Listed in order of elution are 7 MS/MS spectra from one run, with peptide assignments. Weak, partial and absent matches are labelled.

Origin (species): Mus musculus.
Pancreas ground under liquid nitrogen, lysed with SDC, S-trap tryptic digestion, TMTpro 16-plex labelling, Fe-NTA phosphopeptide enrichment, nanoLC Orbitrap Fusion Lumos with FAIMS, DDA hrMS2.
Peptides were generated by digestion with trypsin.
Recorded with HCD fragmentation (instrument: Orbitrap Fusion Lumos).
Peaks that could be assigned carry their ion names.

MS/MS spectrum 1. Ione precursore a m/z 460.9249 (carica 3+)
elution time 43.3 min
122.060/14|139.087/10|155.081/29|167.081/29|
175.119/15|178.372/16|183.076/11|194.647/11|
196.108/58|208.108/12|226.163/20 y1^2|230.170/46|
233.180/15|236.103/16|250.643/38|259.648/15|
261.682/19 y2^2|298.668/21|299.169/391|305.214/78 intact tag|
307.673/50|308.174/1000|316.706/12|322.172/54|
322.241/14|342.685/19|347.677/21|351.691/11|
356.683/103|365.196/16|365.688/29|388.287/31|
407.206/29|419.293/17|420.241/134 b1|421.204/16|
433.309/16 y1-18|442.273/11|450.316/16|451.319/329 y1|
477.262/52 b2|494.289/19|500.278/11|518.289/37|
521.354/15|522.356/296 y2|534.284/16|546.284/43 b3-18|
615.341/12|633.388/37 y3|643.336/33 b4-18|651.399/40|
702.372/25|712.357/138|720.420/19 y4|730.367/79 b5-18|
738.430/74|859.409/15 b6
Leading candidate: [TMTpro]-DGSPSQ[Ammonia-loss]AK[TMTpro]
Posterior probability: 0.75

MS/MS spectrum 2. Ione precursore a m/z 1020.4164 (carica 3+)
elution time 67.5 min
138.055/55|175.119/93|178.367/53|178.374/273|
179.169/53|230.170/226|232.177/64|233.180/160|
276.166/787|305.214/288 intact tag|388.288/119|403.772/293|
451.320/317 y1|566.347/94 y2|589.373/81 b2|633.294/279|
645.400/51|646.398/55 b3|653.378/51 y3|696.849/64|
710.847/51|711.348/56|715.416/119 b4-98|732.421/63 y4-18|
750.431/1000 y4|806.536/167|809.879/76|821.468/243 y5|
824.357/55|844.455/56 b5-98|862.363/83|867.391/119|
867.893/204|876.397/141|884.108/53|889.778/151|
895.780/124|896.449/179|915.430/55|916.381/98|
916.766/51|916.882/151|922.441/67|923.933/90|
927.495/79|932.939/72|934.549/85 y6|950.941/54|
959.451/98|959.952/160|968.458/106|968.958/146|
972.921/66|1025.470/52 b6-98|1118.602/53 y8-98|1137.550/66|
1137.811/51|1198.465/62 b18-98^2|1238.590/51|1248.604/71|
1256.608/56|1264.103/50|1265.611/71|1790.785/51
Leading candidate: [TMTpro]-QRGS[Phospho]ET[Phospho]GS[Phospho]ETHES[Phospho]DLAPSDK[TMTpro]
Posterior probability: 0.50
Other contenders: [TMTpro]-QRGS[Phospho]ET[Phospho]GSET[Phospho]HES[Phospho]DLAPSDK[TMTpro] [0.25]; [TMTpro]-QRGS[Phospho]ETGS[Phospho]ET[Phospho]HES[Phospho]DLAPSDK[TMTpro] [0.15]; [TMTpro]-QRGS[Phospho]ET[Phospho]GS[Phospho]ET[Phospho]HESDLAPSDK[TMTpro] [0.05]
Too few site-determining ions to place the modification firmly.
Protein match: Protein PRRC2A (Prrc2a, Q7TSC1)

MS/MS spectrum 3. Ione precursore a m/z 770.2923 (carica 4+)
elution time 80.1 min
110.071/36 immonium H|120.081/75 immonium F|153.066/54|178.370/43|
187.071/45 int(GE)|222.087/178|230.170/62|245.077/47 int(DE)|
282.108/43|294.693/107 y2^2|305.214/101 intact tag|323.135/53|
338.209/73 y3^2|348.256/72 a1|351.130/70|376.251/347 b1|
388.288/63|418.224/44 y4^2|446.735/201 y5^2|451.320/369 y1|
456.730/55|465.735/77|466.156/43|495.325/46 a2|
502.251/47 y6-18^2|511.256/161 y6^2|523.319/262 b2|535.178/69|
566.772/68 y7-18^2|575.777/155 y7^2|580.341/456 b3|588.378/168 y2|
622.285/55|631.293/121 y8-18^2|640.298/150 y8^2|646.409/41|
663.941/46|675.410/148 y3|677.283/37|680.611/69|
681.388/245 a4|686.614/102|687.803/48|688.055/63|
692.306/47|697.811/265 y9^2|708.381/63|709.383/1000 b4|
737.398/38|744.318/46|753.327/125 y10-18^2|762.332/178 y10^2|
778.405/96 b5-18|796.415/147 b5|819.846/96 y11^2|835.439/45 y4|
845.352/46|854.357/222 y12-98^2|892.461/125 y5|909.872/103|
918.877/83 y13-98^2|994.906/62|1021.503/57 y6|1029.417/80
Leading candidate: [TMTpro]-AFGESS[Phospho]T[Phospho]ES[Phospho]DEDEEEGC[Carbamidomethyl]SHK[TMTpro]
Posterior probability: 0.80
Other contenders: [TMTpro]-AFGES[Phospho]S[Phospho]TES[Phospho]DEDEEEGC[Carbamidomethyl]SHK[TMTpro] [0.10]; [TMTpro]-AFGES[Phospho]ST[Phospho]ES[Phospho]DEDEEEGC[Carbamidomethyl]SHK[TMTpro] [0.05]
Too few site-determining ions to place the modification firmly.
Protein match: E3 ubiquitin-protein ligase PPP1R11 (Ppp1r11, Q8K1L5)

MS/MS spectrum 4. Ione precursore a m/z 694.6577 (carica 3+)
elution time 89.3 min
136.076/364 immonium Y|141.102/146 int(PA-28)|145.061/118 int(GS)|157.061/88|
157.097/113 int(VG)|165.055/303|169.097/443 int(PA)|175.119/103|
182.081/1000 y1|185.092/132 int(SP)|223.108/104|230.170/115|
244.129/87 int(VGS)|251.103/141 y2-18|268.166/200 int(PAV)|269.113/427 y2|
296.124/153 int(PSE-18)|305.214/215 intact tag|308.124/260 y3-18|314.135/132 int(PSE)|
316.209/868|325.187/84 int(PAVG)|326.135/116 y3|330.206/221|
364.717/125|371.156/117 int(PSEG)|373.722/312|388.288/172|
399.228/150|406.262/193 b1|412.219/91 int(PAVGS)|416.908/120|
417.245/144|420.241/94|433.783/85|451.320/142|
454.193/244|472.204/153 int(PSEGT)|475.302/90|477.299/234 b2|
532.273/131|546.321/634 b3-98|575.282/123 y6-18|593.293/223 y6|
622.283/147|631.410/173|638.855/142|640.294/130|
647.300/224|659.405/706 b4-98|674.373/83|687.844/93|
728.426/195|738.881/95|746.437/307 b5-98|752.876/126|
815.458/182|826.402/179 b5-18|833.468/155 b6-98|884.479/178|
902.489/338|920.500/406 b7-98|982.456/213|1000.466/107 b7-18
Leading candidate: [TMTpro]-TAS[Phospho]ISSSPSEGTPAVGSY
Posterior probability: 0.98
Protein match: La-related protein 1 (Larp1, Q6ZQ58) | Specificity: one end was not made by the enzyme

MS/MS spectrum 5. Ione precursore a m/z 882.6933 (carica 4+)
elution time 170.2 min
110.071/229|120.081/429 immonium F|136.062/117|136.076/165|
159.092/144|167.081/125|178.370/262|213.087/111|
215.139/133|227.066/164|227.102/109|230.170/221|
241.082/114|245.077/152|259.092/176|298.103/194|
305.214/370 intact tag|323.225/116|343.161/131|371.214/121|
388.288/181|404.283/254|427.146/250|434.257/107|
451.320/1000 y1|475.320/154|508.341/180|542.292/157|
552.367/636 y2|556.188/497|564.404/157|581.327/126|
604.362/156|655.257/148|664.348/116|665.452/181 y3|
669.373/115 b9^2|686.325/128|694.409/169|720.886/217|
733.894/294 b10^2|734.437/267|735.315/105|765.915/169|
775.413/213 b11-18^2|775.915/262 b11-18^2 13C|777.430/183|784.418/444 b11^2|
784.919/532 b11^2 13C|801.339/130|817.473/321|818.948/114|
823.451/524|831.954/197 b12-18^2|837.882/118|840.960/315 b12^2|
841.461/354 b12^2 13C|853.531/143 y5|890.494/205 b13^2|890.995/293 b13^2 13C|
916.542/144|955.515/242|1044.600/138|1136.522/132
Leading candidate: [TMTpro]-SLDRVESVFETLVEDS[Phospho]PEEESTLTK[TMTpro]
Posterior probability: 0.90
Protein match: Hypoxia up-regulated protein 1 (Hyou1, Q9JKR6) | Specificity: one end was not made by the enzyme

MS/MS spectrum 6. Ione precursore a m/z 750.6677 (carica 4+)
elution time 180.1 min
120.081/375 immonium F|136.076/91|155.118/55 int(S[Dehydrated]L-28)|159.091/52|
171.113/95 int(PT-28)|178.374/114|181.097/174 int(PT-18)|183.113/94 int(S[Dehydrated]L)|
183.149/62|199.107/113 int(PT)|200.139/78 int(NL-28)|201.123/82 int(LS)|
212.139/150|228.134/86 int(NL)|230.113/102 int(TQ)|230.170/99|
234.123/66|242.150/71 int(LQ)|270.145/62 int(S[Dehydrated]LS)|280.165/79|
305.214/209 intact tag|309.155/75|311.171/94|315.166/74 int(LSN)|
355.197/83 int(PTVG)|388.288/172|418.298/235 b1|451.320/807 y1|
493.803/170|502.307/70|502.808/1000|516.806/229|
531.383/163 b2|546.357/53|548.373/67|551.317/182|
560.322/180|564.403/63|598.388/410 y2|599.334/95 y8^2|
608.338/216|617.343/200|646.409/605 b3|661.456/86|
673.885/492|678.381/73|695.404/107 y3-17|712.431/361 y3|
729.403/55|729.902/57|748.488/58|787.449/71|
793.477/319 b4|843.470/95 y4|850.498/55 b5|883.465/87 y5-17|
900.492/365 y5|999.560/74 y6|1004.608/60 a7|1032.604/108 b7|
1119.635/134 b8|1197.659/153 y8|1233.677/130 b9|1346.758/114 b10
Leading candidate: [TMTpro]-LLDFGS[Dehydrated]LSNLQVTQPTVGMNFK[TMTpro]
Posterior probability: 0.80
Other contenders: [TMTpro]-LLDFGSLS[Dehydrated]NLQVTQPTVGMNFK[TMTpro] [0.10]
Too few site-determining ions to place the modification firmly.
Protein match: Small ribosomal subunit protein eS17 (Rps17, P63276)

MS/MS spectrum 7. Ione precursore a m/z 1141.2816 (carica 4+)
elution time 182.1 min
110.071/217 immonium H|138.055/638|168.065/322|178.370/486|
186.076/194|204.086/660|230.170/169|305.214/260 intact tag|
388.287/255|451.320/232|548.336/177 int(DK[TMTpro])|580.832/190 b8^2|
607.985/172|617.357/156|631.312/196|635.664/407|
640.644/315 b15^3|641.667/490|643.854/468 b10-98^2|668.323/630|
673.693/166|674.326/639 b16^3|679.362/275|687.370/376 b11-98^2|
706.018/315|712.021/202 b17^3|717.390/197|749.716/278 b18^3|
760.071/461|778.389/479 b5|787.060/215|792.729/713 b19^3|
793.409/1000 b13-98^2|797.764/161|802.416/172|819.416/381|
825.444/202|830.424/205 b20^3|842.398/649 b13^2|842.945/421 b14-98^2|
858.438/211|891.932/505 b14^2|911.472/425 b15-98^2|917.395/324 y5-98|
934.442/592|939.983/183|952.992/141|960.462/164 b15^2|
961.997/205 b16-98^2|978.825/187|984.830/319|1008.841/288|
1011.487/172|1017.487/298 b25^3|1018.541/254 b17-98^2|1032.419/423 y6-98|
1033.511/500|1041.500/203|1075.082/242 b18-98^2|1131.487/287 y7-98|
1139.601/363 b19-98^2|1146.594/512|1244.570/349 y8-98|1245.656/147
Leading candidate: [TMTpro]-GEATDLLRGS[Phospho]SPDVHTLLEITEESDAVLVDK[TMTpro]S[Phospho]DS[Phospho]D
Posterior probability: 0.60
Other contenders: [TMTpro]-GEATDLLRGSS[Phospho]PDVHTLLEITEESDAVLVDK[TMTpro]S[Phospho]DS[Phospho]D [0.35]
Too few site-determining ions to place the modification firmly.
Protein match: Caveolae-associated protein 1 (Cavin1, O54724)